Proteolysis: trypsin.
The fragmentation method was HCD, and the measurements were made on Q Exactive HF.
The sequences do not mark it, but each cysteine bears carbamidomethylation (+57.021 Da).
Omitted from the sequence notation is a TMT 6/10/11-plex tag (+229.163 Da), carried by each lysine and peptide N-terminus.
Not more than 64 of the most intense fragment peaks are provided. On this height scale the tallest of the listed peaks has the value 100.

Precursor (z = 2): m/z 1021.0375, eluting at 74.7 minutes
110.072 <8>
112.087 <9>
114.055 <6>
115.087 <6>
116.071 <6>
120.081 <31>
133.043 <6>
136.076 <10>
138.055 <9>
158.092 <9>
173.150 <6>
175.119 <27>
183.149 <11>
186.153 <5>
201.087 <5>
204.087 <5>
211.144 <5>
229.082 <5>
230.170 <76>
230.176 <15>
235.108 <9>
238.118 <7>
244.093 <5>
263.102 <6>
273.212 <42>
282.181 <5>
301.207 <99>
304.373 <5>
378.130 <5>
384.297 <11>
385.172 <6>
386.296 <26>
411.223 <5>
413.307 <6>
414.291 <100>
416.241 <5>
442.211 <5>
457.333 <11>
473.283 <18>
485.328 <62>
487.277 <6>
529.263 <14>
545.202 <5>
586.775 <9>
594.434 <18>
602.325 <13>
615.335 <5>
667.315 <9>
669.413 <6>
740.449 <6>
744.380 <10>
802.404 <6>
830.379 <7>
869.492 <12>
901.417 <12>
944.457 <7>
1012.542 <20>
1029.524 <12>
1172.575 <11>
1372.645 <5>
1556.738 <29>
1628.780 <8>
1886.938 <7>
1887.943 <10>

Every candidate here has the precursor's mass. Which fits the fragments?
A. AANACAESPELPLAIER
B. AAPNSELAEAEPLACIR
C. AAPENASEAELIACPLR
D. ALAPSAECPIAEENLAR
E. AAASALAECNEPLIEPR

D; ALAPSAECPIAEENLAR. Totals of matched b and y ions: 2 for A, 2 for B, 2 for C, 15 for D and 2 for E.

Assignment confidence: 0.99
Marked peaks:
y1 175.119
y4 473.283
y5 602.325
y7 802.404
y9 1012.542
y10 1172.575
y12 1372.645
y14 1556.738
b1 301.207
b2 414.291
b3 485.328
b5 669.413
b6 740.449
b7 869.492
b8 1029.524
y1-NH3 158.092
a1 273.212
a2 386.296
a3 457.333
int(PI-CO) 183.149
int(AE) 201.087
int(PI) 211.144
int(EN) 244.093
int(LAP) 282.181
int(PSAE) 385.172
int(PIAE) 411.223
int(CPIA) 442.211
int(PSAEC) 545.202
immonium R-NH3 112.087
immonium C(cam) 133.043
tag ion 230.170